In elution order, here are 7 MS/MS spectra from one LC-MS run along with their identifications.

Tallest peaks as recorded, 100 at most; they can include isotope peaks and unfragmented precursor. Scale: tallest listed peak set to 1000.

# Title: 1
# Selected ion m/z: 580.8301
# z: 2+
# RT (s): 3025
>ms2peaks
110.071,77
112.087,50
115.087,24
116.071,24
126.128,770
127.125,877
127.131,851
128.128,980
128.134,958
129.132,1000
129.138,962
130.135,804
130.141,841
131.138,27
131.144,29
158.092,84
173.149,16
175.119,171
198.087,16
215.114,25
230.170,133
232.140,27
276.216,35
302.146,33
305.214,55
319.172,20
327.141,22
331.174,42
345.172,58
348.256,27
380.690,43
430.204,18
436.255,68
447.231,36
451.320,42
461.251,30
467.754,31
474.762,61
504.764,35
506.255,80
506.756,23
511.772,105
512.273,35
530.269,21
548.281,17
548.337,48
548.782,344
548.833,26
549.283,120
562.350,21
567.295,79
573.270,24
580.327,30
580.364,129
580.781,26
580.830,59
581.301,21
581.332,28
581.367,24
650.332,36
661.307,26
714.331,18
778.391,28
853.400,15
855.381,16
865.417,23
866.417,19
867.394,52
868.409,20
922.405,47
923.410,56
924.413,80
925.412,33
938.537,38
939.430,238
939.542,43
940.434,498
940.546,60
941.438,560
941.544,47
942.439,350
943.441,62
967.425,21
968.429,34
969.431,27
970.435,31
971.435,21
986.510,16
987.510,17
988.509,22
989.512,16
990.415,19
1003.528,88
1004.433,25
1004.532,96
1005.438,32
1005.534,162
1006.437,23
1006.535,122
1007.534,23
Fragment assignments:
y1 +R: 175.119
b4^2+: 380.690
y1-NH3: 158.092
parent^2+: 580.830
imm H: 110.071
imm R-NH3: 112.087
intact tag: 305.214
reporter ion: 126.128
reporter ion: 127.125
reporter ion: 127.131
reporter ion: 128.128
reporter ion: 128.134
reporter ion: 129.132
reporter ion: 129.138
reporter ion: 130.135
reporter ion: 130.141
reporter ion: 131.138
reporter ion: 131.144
parent^2+ 13C: 581.332
Peptide call: [TMTpro]-C[Carbamidomethyl]SHALIR
Reliability: probable
Organism: Homo sapiens

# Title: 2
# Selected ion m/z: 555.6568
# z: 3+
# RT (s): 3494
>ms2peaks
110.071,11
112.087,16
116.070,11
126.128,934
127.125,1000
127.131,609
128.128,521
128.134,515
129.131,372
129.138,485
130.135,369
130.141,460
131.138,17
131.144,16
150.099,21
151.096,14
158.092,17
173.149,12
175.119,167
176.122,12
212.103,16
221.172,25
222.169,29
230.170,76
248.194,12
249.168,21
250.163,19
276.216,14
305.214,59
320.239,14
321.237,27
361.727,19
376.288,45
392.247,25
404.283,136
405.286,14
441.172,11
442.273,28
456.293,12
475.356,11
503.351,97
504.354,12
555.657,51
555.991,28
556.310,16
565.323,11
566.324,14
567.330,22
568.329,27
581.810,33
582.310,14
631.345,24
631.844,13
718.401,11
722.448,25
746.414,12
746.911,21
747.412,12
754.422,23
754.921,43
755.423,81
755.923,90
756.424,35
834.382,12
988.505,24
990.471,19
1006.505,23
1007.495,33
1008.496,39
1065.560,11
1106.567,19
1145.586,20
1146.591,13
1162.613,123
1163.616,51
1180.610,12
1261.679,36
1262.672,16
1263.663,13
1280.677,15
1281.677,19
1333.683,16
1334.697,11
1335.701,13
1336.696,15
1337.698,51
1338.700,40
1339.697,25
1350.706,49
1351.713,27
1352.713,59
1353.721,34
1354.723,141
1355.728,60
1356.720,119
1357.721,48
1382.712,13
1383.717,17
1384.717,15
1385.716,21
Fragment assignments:
y1 +R: 175.119
y3 +K[TMTpro]D: 722.448
y3^2+: 361.727
y6 +NND: 1065.560
y7 +P: 1162.613
y7^2+: 581.810
y8 +V: 1261.679
y8^2+: 631.345
b1 +[TMTpro]-V: 404.283
b2 +V: 503.351
y1-NH3: 158.092
y7-NH3: 1145.586
a1: 376.288
a2: 475.356
parent^3+: 555.657
int(PNND): 441.172
int(PNNDK[TMTpro]D): 988.505
imm R-NH3: 112.087
intact tag: 305.214
reporter ion: 126.128
reporter ion: 127.125
reporter ion: 127.131
reporter ion: 128.128
reporter ion: 128.134
reporter ion: 129.131
reporter ion: 129.138
reporter ion: 130.135
reporter ion: 130.141
reporter ion: 131.138
reporter ion: 131.144
y1 13C: 176.122
b1 13C: 405.286
b2 13C: 504.354
parent^3+ 13C: 555.991
y7^2+ 13C: 582.310
y8^2+ 13C: 631.844
y7-NH3 13C: 1146.591
y7 13C: 1163.616
y8 13C: 1262.672
Peptide call: [TMTpro]-VVPNNDK[TMTpro]DR
Reliability: confident
Organism: Homo sapiens

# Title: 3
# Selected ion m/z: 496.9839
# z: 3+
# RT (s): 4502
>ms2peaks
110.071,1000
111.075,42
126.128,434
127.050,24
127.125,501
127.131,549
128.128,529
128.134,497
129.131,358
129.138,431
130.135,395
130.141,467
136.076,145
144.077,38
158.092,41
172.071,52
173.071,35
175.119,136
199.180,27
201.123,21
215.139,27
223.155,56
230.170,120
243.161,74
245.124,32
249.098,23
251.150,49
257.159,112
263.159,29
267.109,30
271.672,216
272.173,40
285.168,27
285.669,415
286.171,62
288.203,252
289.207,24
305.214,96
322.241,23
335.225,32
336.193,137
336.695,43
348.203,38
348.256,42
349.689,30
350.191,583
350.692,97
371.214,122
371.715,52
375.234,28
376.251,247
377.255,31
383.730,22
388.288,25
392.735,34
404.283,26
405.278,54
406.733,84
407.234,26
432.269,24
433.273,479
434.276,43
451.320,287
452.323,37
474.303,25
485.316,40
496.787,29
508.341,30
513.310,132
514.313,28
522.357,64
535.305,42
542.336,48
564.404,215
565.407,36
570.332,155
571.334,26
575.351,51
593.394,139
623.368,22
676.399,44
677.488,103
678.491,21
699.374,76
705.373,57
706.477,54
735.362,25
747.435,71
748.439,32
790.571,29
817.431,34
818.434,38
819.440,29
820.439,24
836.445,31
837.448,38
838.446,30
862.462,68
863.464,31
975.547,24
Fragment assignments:
y1 +K[TMTpro]: 451.320
y2 +L: 564.404
y3 +I: 677.488
y4 +I: 790.571
b1 +[TMTpro]-Q: 433.273
b2 +H: 570.332
b2^2+: 285.669
b3 +E: 699.374
b3^2+: 350.191
b4^2+ +I: 406.733
a1: 405.278
a2: 542.336
int(HE-H2O): 249.098
int(HE): 267.109
imm H: 110.071
intact tag: 305.214
reporter ion: 126.128
reporter ion: 127.125
reporter ion: 127.131
reporter ion: 128.128
reporter ion: 128.134
reporter ion: 129.131
reporter ion: 129.138
reporter ion: 130.135
reporter ion: 130.141
imm H 13C: 111.075
b2^2+ 13C: 286.171
b3^2+ 13C: 350.692
b4^2+ 13C: 407.234
b1 13C: 434.276
y1 13C: 452.323
y2 13C: 565.407
b2 13C: 571.334
y3 13C: 678.491
Peptide call: [TMTpro]-QHEIILK[TMTpro]
Reliability: confident
Organism: Homo sapiens

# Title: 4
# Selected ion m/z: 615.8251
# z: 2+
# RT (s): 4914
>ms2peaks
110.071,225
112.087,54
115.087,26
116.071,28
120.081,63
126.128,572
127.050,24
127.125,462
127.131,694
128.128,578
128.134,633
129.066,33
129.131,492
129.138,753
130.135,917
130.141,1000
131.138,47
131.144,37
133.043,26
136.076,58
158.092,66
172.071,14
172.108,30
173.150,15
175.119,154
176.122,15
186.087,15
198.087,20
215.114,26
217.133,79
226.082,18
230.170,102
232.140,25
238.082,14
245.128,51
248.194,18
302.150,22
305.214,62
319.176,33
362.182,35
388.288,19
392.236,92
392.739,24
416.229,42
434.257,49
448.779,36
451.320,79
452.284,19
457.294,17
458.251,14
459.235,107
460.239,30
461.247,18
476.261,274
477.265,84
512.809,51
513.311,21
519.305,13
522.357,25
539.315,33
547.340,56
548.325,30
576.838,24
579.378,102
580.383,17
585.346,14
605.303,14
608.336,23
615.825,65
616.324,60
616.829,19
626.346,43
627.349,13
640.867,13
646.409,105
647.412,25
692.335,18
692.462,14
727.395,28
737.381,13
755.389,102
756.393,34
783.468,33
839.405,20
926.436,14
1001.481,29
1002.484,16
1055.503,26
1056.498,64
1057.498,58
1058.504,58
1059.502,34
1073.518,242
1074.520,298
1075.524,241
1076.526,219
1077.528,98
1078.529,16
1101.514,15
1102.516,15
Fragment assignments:
y1 +R: 175.119
y2 +G: 232.140
y4 +PF: 476.261
y5 +E: 605.303
y6 +S: 692.335
y7 +F: 839.405
b2 +[TMTpro]-SF: 539.315
b3 +S: 626.346
b4 +E: 755.389
y1-NH3: 158.092
y2-NH3: 215.114
y3-NH3: 362.182
y4-H2O: 458.251
y4-NH3: 459.235
b3-H2O: 608.336
b4-H2O: 737.381
a4: 727.395
parent^2+: 615.825
int(PFG): 302.150
imm R-NH3: 112.087
imm F: 120.081
intact tag: 305.214
reporter ion: 126.128
reporter ion: 127.125
reporter ion: 127.131
reporter ion: 128.128
reporter ion: 128.134
reporter ion: 129.131
reporter ion: 129.138
reporter ion: 130.135
reporter ion: 130.141
reporter ion: 131.138
reporter ion: 131.144
y1 13C: 176.122
y4-NH3 13C: 460.239
y4 13C: 477.265
parent^2+ 13C: 616.324
parent^2+ 13C2: 616.829
b3 13C: 627.349
b4 13C: 756.393
Peptide call: [TMTpro]-SFSEPFGR
Reliability: confident
Organism: Homo sapiens

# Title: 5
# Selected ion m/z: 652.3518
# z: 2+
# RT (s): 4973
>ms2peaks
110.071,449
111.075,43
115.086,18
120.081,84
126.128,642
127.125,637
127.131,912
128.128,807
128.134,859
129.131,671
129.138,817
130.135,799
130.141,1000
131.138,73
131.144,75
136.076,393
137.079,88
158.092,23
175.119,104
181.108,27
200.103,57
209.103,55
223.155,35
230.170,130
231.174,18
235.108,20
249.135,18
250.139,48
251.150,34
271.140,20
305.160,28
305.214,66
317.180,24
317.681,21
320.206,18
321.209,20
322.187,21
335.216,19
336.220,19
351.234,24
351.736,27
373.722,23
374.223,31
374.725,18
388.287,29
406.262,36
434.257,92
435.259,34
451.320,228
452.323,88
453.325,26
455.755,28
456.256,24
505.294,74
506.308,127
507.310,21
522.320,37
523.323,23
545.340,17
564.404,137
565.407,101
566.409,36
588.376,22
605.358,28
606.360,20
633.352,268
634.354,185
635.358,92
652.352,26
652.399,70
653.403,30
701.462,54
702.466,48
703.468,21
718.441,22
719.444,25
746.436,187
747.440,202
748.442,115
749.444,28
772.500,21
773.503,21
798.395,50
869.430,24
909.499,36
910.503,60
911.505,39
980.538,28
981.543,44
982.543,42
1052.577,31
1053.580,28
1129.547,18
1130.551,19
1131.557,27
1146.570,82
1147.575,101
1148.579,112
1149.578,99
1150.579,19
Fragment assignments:
y1 +R: 175.119
y2 +F: 322.187
y4 +AL: 506.308
b1 +[TMTpro]-T: 406.262
b4 +YND: 798.395
b5 +A: 869.430
y1-NH3: 158.092
y2-NH3: 305.160
parent^2+: 652.352
imm F: 120.081
imm Y: 136.076
intact tag: 305.214
reporter ion: 126.128
reporter ion: 127.125
reporter ion: 127.131
reporter ion: 128.128
reporter ion: 128.134
reporter ion: 129.131
reporter ion: 129.138
reporter ion: 130.135
reporter ion: 130.141
reporter ion: 131.138
reporter ion: 131.144
imm Y 13C: 137.079
y4 13C: 507.310
Peptide call: [TMTpro]-TYNDALFR
Reliability: confident
Organism: Homo sapiens
Probable co-eluting peptide: [TMTpro]-EAQLYAAQAHLK[TMTpro] (3+, m/z 651.05): y1 451.320, b2 505.294, y2 564.404, b3 633.352, y3 701.462, b4 746.436, y4 772.500, b5 909.499, b6 980.538

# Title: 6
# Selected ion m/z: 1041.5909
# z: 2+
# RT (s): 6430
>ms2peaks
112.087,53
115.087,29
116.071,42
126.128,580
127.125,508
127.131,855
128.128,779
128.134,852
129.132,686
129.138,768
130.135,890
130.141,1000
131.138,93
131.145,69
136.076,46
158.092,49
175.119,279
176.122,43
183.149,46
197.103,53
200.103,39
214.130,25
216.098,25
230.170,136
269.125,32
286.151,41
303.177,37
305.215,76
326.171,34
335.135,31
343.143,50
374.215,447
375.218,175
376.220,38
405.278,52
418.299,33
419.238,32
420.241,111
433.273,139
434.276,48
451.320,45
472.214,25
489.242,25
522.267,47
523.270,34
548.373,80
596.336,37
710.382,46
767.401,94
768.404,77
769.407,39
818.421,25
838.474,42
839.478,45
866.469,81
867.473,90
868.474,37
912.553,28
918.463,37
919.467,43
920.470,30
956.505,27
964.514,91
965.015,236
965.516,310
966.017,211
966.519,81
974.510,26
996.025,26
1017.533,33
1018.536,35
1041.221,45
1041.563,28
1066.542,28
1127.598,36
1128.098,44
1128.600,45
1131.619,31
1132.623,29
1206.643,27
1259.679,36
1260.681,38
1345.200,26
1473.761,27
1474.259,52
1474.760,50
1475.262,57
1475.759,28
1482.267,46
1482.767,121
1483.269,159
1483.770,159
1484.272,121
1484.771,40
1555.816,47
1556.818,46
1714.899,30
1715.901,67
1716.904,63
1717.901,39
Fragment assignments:
y1 +K[TMTpro]: 451.320
y2 +P: 548.373
b1 +[TMTpro]-I: 418.299
b7: 1066.542
intact tag: 305.215
reporter ion: 126.128
reporter ion: 127.125
reporter ion: 127.131
reporter ion: 128.128
reporter ion: 128.134
reporter ion: 129.132
reporter ion: 129.138
reporter ion: 130.135
reporter ion: 130.141
reporter ion: 131.138
reporter ion: 131.145
Peptide call: [TMTpro]-ISMSEVDLNVAAPK[TMTpro]
Reliability: probable
Organism: Homo sapiens

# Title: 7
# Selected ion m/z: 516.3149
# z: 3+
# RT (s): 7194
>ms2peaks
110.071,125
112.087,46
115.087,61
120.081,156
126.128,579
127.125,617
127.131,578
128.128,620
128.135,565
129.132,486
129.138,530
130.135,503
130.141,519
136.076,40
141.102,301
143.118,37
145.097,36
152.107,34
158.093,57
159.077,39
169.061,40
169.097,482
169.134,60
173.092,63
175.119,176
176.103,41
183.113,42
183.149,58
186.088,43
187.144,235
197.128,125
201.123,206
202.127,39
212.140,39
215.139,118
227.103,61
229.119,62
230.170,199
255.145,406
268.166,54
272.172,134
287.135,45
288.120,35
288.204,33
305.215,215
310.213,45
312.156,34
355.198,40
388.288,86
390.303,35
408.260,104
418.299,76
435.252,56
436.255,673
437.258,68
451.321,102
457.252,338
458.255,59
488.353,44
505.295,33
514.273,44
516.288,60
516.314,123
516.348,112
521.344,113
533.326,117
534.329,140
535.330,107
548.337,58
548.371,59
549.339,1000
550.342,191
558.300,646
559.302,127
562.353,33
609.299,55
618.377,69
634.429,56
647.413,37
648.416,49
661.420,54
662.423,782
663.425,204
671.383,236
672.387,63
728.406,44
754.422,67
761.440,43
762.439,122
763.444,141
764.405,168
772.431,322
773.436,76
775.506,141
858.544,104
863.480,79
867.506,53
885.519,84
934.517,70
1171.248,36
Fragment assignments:
y1 +R: 175.119
y2 +P: 272.172
y4 +GQ: 457.252
y5 +T: 558.300
y6 +L: 671.383
y7 +T: 772.431
y8 +L: 885.519
b1 +[TMTpro]-M: 436.255
b2 +I: 549.339
b3 +L: 662.423
b4 +L: 775.506
y1-NH3: 158.093
y2-NH3: 255.145
y7-H2O: 754.422
y8-H2O: 867.506
b5-H2O: 858.544
a1: 408.260
a2: 521.344
a3: 634.429
parent^3+: 516.314
int(TG): 159.077
int(GQ): 186.088
int(LT-CO): 187.144
int(LT-H2O): 197.128
int(LT): 215.139
int(TGQ): 287.135
imm R-NH3: 112.087
intact tag: 305.215
reporter ion: 126.128
reporter ion: 127.125
reporter ion: 127.131
reporter ion: 128.128
reporter ion: 128.135
reporter ion: 129.132
reporter ion: 129.138
reporter ion: 130.135
reporter ion: 130.141
b1 13C: 437.258
y4 13C: 458.255
b2 13C: 550.342
y5 13C: 559.302
b3 13C: 663.425
y6 13C: 672.387
y7 13C: 773.436
Peptide call: [TMTpro]-MILLTLTGQPR
Reliability: confident
Organism: Homo sapiens

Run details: The biological material was derived from Homo sapiens. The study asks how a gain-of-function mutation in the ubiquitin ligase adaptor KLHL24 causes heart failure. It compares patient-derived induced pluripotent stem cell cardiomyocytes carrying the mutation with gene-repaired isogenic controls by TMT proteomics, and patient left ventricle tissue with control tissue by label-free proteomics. Digestion of the proteins employed trypsin. Instrument: Orbitrap Exploris 480; fragmentation: HCD.